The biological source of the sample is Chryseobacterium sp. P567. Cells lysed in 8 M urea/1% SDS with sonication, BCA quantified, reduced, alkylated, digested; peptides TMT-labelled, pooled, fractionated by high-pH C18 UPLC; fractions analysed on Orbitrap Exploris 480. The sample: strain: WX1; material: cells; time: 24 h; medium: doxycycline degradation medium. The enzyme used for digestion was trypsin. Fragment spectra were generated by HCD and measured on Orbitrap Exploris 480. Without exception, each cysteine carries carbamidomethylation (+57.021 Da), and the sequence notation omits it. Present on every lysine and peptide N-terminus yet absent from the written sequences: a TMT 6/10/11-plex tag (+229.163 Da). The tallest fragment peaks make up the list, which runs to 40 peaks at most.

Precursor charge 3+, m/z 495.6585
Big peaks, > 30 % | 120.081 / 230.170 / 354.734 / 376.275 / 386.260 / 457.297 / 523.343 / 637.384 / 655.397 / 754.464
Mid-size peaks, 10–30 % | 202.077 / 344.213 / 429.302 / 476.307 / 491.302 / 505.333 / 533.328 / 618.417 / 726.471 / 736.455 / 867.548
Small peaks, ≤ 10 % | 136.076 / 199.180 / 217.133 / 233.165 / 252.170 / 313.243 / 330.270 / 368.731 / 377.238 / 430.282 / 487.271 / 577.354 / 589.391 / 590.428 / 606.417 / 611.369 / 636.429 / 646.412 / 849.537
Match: unidentified
Neutral mass: 1483.954 Da